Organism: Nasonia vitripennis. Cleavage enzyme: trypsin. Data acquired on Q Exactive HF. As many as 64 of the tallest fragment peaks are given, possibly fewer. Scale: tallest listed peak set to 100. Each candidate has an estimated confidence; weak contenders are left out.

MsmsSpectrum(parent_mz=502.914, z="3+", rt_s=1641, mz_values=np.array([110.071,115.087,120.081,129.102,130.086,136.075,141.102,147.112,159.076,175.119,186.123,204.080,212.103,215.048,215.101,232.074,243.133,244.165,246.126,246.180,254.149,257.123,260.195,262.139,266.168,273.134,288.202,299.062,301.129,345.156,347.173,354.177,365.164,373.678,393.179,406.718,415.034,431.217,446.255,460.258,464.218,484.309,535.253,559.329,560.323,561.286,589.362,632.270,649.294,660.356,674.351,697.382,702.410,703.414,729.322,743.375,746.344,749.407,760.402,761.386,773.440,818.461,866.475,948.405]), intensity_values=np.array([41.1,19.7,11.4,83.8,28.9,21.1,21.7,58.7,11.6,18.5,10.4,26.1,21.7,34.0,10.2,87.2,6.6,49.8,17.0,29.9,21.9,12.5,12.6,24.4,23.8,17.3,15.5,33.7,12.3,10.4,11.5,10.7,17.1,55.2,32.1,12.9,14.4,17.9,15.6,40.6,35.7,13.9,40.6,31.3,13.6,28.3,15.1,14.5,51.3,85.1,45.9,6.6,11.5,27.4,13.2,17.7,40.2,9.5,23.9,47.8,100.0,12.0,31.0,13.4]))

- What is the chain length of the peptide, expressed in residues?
  The peptide has 14 residues.

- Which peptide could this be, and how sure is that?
  1. KAM(+15.99)LVDSPNAAMDK (confident, 99%)

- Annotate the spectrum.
  y1-18 (129.102) | y1-17 (130.086) | y1 (147.112) | internal NAA (257.123) | y2 (262.139) | b3 (347.173) | internal PNAA (354.177) | y7-17^2+ (365.164) | y7^2+ (373.678) | y3 (393.179) | b4 (460.258) | y4 (464.218) | y5 (535.253) | b5 (559.329) | y6-17 (632.270) | y6 (649.294) | b6 (674.351) | b7-64 (697.382) | y7-17 (729.322) | b7-18 (743.375) | y7 (746.344) | b7 (761.386) | y9 (948.405)

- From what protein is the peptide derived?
  Glutamine synthetase (A0A7M7T9S9), residues 41 to 54.

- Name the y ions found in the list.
  y1, y2, y3, y4, y5, y6, y7 and y9.

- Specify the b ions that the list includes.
  b3, b4, b5, b6 and b7.

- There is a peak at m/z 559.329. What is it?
  The identity of the m/z 559.329 peak is b5: the first 5 residues (KAMLV), charge 1+.